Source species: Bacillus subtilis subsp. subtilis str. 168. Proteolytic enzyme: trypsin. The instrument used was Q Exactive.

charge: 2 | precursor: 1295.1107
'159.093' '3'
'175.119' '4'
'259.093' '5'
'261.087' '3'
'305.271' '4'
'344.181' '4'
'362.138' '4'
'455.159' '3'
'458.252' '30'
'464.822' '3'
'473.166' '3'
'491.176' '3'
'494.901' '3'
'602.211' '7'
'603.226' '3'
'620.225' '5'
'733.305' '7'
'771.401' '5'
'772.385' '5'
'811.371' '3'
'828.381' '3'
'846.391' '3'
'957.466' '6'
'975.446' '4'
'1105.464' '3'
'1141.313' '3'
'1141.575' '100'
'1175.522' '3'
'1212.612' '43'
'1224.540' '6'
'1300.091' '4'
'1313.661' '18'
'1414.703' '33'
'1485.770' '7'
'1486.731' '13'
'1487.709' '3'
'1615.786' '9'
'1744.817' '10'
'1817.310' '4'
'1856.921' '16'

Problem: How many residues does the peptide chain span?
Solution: Its length is 23 residues.

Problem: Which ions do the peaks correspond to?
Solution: 175.119 y1 +R; 458.252 y3 +PW; 771.401 y6 +NAQ; 1141.575 y10; 1212.612 y11 +A; 1313.661 y12 +T; 1414.703 y13 +T; 1485.770 y14 +A; 1856.921 y17 +LEE; 259.093 b2 +EE; 491.176 b4 +MT; 620.225 b5 +E; 733.305 b6 +I; 846.391 b7 +L; 975.446 b8 +E; 1175.522 b10 +EA; 473.166 b4-H2O; 602.211 b5-H2O; 828.381 b7-H2O; 362.138 a3; 344.181 int TEI; 159.093 Imm-W

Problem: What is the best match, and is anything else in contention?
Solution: EEMTEILEEATTAPSSVNAQPWR
Reliability: firm, 99%

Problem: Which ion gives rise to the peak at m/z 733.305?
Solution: What appears at m/z 733.305 is b6, namely the first 6 residues (EEMTEI), charge 1+.